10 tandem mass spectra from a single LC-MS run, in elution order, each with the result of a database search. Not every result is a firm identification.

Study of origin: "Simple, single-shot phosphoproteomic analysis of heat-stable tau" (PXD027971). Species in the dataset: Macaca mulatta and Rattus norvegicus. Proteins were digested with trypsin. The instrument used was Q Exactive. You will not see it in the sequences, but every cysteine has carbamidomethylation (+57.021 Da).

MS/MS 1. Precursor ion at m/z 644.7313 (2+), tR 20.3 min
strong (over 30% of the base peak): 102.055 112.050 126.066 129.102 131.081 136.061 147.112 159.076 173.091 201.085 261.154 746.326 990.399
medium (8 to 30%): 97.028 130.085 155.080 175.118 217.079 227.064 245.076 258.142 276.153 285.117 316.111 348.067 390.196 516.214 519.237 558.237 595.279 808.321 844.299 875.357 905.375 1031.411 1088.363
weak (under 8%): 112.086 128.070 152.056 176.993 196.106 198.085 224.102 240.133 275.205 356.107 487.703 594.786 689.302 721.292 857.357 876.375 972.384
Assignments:
147.11 y1+
261.15 y3+
390.20 y4+
519.24 y5+
844.30 y8+
1088.36 y10+
201.09 b2+
316.11 b3+
129.10 y1-H2O+
130.09 y1-NH3+
689.30 y7-H3PO4+
746.33 y8-H3PO4+
990.40 y10-H3PO4+
173.09 a2+
102.06 Imm-E
Top hit: AEDEGS[Phospho]TEEGGK
How sure: 90%
Alternative assignments: AEDEGST[Phospho]EEGGK, probability 10%
Chemical formula: C46H74N13O28P; Theoretical neutral mass: 1287.4504 Da; Matched intensity: 45%; Bonds covered: 7 of 11; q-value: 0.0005

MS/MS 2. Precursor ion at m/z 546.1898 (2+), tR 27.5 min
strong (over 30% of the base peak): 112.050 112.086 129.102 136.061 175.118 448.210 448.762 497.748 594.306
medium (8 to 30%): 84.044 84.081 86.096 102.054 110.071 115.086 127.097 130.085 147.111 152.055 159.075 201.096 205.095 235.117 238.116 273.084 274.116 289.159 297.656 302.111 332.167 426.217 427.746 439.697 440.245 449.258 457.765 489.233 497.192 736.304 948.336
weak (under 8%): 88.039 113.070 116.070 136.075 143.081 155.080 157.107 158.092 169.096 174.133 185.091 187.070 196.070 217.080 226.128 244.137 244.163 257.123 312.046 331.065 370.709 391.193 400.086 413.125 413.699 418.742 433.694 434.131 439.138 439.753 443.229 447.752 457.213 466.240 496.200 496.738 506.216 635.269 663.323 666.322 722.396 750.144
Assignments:
175.12 y1+
289.16 y2+
426.22 y3+
594.31 y5+
297.66 y5++
331.07 b2+
157.11 y1-H2O+
158.09 y1-NH3+
663.32 y6-H3PO4+
332.17 y6-H3PO4++
413.70 y7-H3PO4++
400.09 b3-H3PO4+
497.19 prec-H3PO4++
110.07 Imm-H
112.09 Imm-R-NH3
136.08 Imm-Y
Top hit: S[Phospho]YS[Phospho]PAHNR
How sure: 98%
Chemical formula: C39H60N14O19P2; Theoretical neutral mass: 1090.3634 Da; Matched intensity: 28%; Bonds covered: 5 of 7

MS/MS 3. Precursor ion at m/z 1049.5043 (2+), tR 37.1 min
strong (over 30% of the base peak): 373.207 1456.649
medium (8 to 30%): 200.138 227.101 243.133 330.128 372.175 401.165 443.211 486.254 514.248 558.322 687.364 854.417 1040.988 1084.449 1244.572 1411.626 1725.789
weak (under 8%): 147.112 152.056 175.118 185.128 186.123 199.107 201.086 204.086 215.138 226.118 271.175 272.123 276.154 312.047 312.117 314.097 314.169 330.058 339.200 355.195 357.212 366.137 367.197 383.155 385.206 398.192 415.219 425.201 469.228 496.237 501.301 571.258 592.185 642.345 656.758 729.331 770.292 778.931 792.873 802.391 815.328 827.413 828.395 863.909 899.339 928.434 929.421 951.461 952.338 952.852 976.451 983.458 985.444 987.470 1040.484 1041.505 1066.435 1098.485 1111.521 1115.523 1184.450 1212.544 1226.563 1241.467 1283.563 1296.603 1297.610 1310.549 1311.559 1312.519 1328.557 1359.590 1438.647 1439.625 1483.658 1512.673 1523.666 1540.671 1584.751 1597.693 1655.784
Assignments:
147.11 y1+
276.15 y2+
373.21 y3+
501.30 y4+
558.32 y5+
687.36 y6+
802.39 y7+
987.47 y9+
1115.52 y10+
1244.57 y11+
1359.59 y12+
1456.65 y13+
1584.75 y14+
792.87 y14++
1655.78 y15+
828.40 y15++
863.91 y16++
928.43 y17++
243.13 b2+
372.18 b3+
443.21 b4+
514.25 b5+
642.35 b6+
854.42 b8+
983.46 b9+
1111.52 b10+
1296.60 b12+
1411.63 b13+
1540.67 b14+
1597.69 b15+
1725.79 b16+
976.45 b18++
355.20 y3-H2O+
1226.56 y11-H2O+
1438.65 y13-H2O+
1439.63 y13-NH3+
425.20 b4-H2O+
496.24 b5-H2O+
215.14 a2+
415.22 a4+
486.25 a5+
1512.67 a14+
1040.48 prec-H2O++
1040.99 prec-NH3++
186.12 GK internal
199.11 PE-CO internal
200.14 AK internal
201.09 EA internal
227.10 PE internal
271.18 AAK internal
272.12 EAA internal
312.12 EEA-H2O internal
330.13 EEA internal
401.17 EEAA internal
1297.61 b12+ iso1
Top hit: LEEAAKPDEQGQDEGKPEK
How sure: 99%
Chemical formula: C87H140N24O36; Theoretical neutral mass: 2096.9862 Da; Matched intensity: 77%; Bonds covered: 16 of 18; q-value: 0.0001

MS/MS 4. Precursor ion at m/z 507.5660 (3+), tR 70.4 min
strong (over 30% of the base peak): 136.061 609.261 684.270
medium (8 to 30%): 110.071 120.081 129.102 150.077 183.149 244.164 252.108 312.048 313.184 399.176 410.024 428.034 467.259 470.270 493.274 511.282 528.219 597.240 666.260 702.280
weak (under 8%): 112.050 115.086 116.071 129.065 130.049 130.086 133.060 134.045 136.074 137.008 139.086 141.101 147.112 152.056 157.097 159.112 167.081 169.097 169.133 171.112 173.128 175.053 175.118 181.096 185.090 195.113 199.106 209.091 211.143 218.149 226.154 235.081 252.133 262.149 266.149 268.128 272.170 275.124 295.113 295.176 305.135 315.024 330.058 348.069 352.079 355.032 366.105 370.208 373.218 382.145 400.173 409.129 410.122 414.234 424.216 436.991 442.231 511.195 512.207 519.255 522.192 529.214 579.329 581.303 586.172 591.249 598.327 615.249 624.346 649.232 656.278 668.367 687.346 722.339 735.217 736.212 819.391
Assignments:
147.11 y1+
244.16 y2+
512.21 y4+
609.26 y5+
305.14 y5++
722.34 y6+
819.39 y7+
252.11 b2+
399.18 b3+
528.22 b4+
615.25 b5+
702.28 b6+
400.17 b7++
129.10 y1-H2O+
130.09 y1-NH3+
226.15 y2-H2O+
313.18 y3-H3PO4+
157.10 y3-H3PO4++
414.23 y4-H3PO4+
511.28 y5-H3PO4+
591.25 y5-H2O+
235.08 b2-NH3+
382.15 b3-NH3+
511.20 b4-NH3+
597.24 b5-H2O+
684.27 b6-H2O+
366.11 PTS[Phospho] internal
110.07 Imm-H
120.08 Imm-F
Top hit: NHFESSPLPTS[Phospho]PK
How sure: 98%
Chemical formula: C64H98N17O24P; Theoretical neutral mass: 1519.6708 Da; Matched intensity: 43%; Bonds covered: 10 of 12

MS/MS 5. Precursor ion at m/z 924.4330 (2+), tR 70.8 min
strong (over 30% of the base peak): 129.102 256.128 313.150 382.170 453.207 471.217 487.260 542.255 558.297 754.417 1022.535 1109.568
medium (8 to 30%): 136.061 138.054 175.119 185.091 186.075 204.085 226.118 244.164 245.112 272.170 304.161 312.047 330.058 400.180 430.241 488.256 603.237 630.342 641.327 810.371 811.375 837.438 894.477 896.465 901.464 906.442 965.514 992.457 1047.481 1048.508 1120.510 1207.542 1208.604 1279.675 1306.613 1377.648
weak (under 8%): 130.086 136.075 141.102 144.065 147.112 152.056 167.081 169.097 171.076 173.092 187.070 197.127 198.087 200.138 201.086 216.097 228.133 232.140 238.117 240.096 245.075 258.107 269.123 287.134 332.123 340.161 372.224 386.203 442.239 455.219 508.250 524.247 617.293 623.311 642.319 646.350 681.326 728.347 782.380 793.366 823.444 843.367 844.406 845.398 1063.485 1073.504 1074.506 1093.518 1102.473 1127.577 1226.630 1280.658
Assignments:
175.12 y1+
232.14 y2+
430.24 y4+
487.26 y5+
558.30 y6+
754.42 y8+
992.46 y10+
1063.49 y11+
1120.51 y12+
1207.54 y13+
1306.61 y14+
1377.65 y15+
185.09 b2+
256.13 b3+
313.15 b4+
400.18 b5+
471.22 b6+
542.26 b7+
641.33 b8+
894.48 y10-H3PO4+
965.51 y11-H3PO4+
1022.54 y12-H3PO4+
1109.57 y13-H3PO4+
1279.68 y15-H3PO4+
167.08 b2-H2O+
238.12 b3-H2O+
382.17 b5-H2O+
453.21 b6-H2O+
524.25 b7-H2O+
623.31 b8-H2O+
1093.52 b14-H3PO4+
228.13 a3+
197.13 PV internal
198.09 AGS-H2O internal
216.10 AGS internal
226.12 AGP internal
287.13 AAGS internal
Top hit: [Acetyl]-AAAGSAAVSGAGT[Phospho]PVAGPTGR
How sure: 99%
Chemical formula: C73H123N24O30P; Theoretical neutral mass: 1846.8575 Da; Matched intensity: 63%; Bonds covered: 16 of 20; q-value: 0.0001

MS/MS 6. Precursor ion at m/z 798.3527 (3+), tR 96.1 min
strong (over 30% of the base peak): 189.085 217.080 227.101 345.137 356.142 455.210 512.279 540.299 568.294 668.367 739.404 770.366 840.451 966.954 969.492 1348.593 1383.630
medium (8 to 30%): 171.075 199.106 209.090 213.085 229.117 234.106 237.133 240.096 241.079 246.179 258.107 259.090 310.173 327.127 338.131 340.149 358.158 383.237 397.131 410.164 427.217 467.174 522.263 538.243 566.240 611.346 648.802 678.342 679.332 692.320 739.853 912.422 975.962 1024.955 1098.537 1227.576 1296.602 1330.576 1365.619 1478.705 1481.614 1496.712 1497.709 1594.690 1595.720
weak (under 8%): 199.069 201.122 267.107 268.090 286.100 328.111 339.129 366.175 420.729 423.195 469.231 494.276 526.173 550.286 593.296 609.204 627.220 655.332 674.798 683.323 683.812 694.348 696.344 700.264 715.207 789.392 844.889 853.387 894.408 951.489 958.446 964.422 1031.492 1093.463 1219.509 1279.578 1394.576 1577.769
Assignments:
246.18 y2+
383.24 y3+
512.28 y4+
611.35 y5+
668.37 y6+
739.40 y7+
840.45 y8+
420.73 y8++
969.49 y9+
1098.54 y10+
1227.58 y11+
1394.58 y12+
1481.61 y13+
1594.69 y14+
1024.96 y18++
217.08 b2+
345.14 b3+
912.42 b8+
951.49 y9-H2O+
1296.60 y12-H3PO4+
648.80 y12-H3PO4++
1383.63 y13-H3PO4+
692.32 y13-H3PO4++
1496.71 y14-H3PO4+
975.96 y18-H3PO4++
199.07 b2-H2O+
327.13 b3-H2O+
328.11 b3-NH3+
894.41 b8-H2O+
189.09 a2+
199.11 PE-CO internal
201.12 LS internal
209.09 PE-H2O internal
227.10 PE internal
229.12 EV internal
237.13 HV internal
240.10 EQ-H2O internal
241.08 EE-H2O internal
258.11 EQ internal
259.09 EE internal
267.11 EH internal
338.13 PEE-H2O internal
340.15 EEV-H2O internal
356.14 PEE internal
358.16 EEV internal
366.18 VEH internal
423.20 GVEH internal
455.21 PEEV internal
568.29 PEEVL internal
1497.71 y14-H3PO4+ iso1
Top hit: SEQPEEVLSS[Phospho]EEETAGVEHVK
How sure: 99%
Chemical formula: C96H154N25O44P; Theoretical neutral mass: 2392.0319 Da; Matched intensity: 65%; Bonds covered: 15 of 20; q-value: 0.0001

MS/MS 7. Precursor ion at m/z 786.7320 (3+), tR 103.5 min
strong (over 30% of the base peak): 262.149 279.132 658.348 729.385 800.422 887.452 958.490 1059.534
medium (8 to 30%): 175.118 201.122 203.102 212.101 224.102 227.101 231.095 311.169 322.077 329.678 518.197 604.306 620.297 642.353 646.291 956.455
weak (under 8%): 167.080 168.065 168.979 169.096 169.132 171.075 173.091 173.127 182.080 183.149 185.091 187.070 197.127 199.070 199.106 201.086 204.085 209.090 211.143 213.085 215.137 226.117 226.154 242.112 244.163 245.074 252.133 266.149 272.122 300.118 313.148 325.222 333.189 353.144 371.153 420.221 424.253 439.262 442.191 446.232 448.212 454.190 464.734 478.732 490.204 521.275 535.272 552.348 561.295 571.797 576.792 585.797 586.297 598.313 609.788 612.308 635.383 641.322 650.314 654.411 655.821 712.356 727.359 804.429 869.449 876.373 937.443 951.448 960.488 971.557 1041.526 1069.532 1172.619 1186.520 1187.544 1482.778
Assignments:
175.12 y1+
262.15 y2+
448.21 y4+
561.30 y5+
658.35 y6+
329.68 y6++
729.39 y7+
800.42 y8+
887.45 y9+
958.49 y10+
1059.53 y11+
1172.62 y12+
1482.78 y15+
231.10 b2+
876.37 b8+
650.31 b12++
641.32 y6-NH3+
712.36 y7-NH3+
869.45 y9-H2O+
1041.53 y11-H2O+
213.09 b2-H2O+
454.19 b5-H3PO4+
727.36 b14-H2O++
203.10 a2+
169.10 AP internal
169.13 PV-CO internal
173.09 TA internal
183.15 PL-CO internal
187.07 AD internal
197.13 PV internal
199.11 EP-CO internal
209.09 EP-H2O internal
211.14 PL internal
212.10 PN internal
215.14 LT internal
226.15 KP internal
227.10 EP internal
311.17 PNV internal
322.08 PGS[Phospho] internal
325.22 PVK internal
424.25 PNVL internal
439.26 VKPN internal
518.20 PGS[Phospho]PV internal
635.38 PVKPNV internal
646.29 PGS[Phospho]PVK internal
Top hit: TEPGS[Phospho]PVKPNVLTASAAPLADSR
How sure: 98%
Chemical formula: C98H165N28O37P; Theoretical neutral mass: 2357.1628 Da; Matched intensity: 62%; Bonds covered: 13 of 22; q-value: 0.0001

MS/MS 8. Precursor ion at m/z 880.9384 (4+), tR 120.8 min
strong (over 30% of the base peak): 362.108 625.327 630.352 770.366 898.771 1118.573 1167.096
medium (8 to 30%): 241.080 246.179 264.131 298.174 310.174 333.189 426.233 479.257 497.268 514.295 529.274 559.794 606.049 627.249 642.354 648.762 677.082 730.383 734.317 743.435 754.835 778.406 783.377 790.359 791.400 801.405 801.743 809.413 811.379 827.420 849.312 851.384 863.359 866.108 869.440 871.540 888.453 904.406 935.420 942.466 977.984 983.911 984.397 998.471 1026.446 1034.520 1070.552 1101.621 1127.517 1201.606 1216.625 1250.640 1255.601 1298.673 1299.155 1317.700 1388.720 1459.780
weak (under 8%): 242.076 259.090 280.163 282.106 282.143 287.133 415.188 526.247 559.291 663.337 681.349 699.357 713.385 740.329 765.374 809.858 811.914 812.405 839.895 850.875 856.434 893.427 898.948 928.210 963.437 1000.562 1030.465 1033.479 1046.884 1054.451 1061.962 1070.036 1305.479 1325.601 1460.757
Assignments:
630.35 y6+
743.44 y7+
871.54 y8+
1000.56 y9+
1101.62 y10+
1216.63 y11+
1317.70 y12+
1388.72 y13+
1459.78 y14+
730.38 y14++
811.91 y15++
898.95 y17++
942.47 y18++
977.98 y19++
1034.52 y20++
1070.04 y21++
1118.57 y22++
1167.10 y23++
778.41 y23+++
898.77 y26+++
699.36 b7+
827.42 b8+
1201.61 y24-H3PO4++
1298.67 y26-H3PO4++
282.14 b3-H2O+
681.35 b7-H2O+
809.41 b8-H2O+
856.43 prec-H3PO4++++
280.16 PLS-H2O internal
287.13 SQA internal
298.17 PLS internal
362.11 PPS[Phospho] internal
415.19 SQAQ internal
426.23 PLSQ internal
497.27 PLSQA internal
625.33 PLSQAQ internal
627.25 PPS[Phospho]PPA internal
Top hit: TTPLSQAQPPS[Phospho]PPALASSSYAATDTEKIPGSTLR
How sure: 98%
Chemical formula: C149H243N40O56P; Theoretical neutral mass: 3519.7134 Da; Matched intensity: 52%; Bonds covered: 19 of 33; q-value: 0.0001

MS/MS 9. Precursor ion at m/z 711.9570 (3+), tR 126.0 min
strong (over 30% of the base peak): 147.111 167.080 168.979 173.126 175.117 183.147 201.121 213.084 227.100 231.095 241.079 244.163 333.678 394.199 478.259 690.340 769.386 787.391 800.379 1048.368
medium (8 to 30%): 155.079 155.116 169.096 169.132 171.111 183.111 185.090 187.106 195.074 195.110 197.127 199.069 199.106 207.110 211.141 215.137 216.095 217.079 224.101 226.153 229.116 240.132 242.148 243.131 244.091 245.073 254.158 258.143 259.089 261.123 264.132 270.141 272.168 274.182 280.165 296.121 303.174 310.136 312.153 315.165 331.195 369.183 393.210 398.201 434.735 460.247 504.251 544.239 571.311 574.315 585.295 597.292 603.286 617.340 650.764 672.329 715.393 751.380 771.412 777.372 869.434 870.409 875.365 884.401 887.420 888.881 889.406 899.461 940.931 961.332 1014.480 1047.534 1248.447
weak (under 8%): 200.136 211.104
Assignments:
147.11 y1+
244.16 y2+
331.20 y3+
478.26 y4+
690.34 y6+
787.39 y7+
394.20 y7++
259.09 b2+
226.15 y2-H2O+
460.25 y4-H2O+
672.33 y6-H2O+
769.39 y7-H2O+
241.08 b2-H2O+
231.10 a2+
310.14 PPD internal
Top hit: EECPRPMS[Phospho]IS[Phospho]PPDFSPK
How sure: 90%
Chemical formula: C85H134N22O34P2S2; Theoretical neutral mass: 2132.8349 Da; Matched intensity: 31%; Bonds covered: 7 of 16; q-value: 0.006

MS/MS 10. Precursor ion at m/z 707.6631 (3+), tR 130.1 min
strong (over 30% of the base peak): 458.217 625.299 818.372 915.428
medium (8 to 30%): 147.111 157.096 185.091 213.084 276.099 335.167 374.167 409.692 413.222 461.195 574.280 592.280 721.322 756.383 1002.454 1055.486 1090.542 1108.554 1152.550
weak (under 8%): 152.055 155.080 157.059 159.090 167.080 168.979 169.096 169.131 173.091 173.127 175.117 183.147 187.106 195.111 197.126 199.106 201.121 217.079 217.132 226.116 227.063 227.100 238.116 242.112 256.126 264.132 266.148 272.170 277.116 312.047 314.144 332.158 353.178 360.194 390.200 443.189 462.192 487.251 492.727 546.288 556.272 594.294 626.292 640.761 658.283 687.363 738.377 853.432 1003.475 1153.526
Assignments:
175.12 y1+
360.19 y3+
592.28 y5+
721.32 y6+
818.37 y7+
409.69 y7++
915.43 y8+
458.22 y8++
185.09 b2+
332.16 b3+
461.20 b4+
574.28 b5+
687.36 b6+
492.73 y9-H3PO4++
1055.49 y10-H3PO4+
625.30 y12-H3PO4++
167.08 b2-H2O+
314.14 b3-H2O+
443.19 b4-H2O+
556.27 b5-H2O+
756.38 b7-H2O+
853.43 b8-H2O+
1108.55 b11-H3PO4+
157.10 a2+
546.29 a5+
169.10 PA internal
173.13 IS-CO internal
195.11 PP internal
199.11 PE-CO internal
201.12 IS internal
227.10 PE internal
266.15 PPA internal
277.12 FE internal
353.18 SPPA internal
374.17 PFE internal
390.20 FEI internal
487.25 PFEI internal
Top hit: SPFEIISPPAS[Phospho]PPEMTGQR
How sure: 75%
Alternative assignments: SPFEIIS[Phospho]PPASPPEMTGQR, probability 20%